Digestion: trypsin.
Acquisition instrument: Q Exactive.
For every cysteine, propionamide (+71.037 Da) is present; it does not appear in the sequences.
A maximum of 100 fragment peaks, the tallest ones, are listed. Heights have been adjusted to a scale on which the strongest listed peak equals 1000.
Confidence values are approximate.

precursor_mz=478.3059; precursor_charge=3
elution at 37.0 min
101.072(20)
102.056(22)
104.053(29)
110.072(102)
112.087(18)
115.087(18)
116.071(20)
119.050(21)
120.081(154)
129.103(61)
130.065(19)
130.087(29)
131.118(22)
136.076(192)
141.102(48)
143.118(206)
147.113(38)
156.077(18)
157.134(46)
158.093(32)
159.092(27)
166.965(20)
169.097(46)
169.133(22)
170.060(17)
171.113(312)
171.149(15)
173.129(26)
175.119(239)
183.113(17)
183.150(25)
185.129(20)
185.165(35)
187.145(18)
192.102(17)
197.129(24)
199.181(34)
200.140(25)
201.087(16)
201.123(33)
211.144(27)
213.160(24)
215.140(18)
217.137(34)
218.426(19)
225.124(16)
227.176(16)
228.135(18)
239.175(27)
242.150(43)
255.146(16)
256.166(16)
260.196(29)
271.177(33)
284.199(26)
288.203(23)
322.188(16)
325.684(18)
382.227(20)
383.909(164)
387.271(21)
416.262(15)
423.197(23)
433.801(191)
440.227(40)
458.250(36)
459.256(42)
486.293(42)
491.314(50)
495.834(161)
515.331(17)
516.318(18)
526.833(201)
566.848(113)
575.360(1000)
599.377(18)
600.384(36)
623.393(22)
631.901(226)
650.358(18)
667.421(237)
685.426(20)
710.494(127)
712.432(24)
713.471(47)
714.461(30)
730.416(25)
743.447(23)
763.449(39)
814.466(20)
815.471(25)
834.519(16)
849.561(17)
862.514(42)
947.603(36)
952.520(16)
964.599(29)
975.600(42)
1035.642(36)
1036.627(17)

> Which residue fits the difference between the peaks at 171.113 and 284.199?
The gap comes to 113.086. The residue that fits is leucine or isoleucine (L/I), residue mass 113.084.

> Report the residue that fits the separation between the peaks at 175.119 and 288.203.
The interval measures 113.084 and matches leucine or isoleucine (L/I), residue mass 113.084.

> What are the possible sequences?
{"VALPADRPLIVLR": "99%"}

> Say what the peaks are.
175.119 y1, 288.203 y2, 387.271 y3, 710.494 y6, 433.801 y7²⁺, 491.314 y8²⁺, 526.833 y9²⁺, 575.360 y10²⁺, 383.909 y10³⁺, 631.901 y11²⁺, 667.421 y12²⁺, 171.113 b2, 284.199 b3, 158.093 y1-NH3, 271.177 y2-NH3, 849.561 y7-NH3, 964.599 y8-NH3, 1035.642 y9-NH3, 566.848 y10-NH3²⁺, 623.393 y11-NH3²⁺, 143.118 a2, 141.102 internal-PA-CO, 157.134 internal-AL-CO, 169.097 internal-PA, 183.150 internal-LP-CO, 185.129 internal-AL, 185.165 internal-IV-CO, 199.181 internal-LI-CO, 211.144 internal-LP, 213.160 internal-IV, 227.176 internal-LI, 440.227 internal-PADR, 112.087 imm. R-NH3